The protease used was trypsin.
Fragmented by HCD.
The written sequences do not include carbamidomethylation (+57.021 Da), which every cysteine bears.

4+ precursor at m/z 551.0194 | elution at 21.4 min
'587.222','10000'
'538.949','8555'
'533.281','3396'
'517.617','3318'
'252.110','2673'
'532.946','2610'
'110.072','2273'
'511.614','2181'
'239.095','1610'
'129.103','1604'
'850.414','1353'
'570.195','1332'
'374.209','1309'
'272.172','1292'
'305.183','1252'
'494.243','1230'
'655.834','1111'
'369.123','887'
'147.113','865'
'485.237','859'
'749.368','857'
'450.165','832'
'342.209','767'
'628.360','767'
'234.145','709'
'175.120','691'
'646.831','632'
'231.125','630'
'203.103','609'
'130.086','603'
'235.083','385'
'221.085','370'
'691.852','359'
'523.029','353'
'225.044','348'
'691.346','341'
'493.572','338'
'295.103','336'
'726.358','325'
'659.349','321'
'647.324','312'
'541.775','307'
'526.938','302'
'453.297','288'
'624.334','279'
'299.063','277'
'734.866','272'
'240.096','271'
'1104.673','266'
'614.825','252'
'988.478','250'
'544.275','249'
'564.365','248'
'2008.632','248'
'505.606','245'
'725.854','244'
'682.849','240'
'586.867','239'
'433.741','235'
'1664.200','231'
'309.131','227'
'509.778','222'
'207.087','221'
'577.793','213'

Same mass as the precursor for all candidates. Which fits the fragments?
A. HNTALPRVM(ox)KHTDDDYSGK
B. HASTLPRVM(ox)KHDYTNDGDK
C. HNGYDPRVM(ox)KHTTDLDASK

C - HNGYDPRVM(ox)KHTTDLDASK. Matched b and y fragment ions: 2 for A, 1 for B and 10 for C.

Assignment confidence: near certain, 99%
Fragment matches:
| m/z | ion |
|---|---|
| 110.072 | imm(H) |
| 129.103 | y1-18 |
| 130.086 | y1-17 |
| 147.113 | y1 |
| 203.103 | int. TT |
| 234.145 | y2 |
| 235.083 | b2-17 |
| 252.110 | b2 |
| 305.183 | y3 |
| 309.131 | b3 |
| 450.165 | int. NGYD |
| 485.237 | y9-18^2 |
| 494.243 | y9^2 |
| 538.949 | y14^3 |
| 570.195 | b5-17 |
| 587.222 | b5 |
| 628.360 | int. PRVM(ox)K |
| 749.368 | y7 |
| 850.414 | y8 |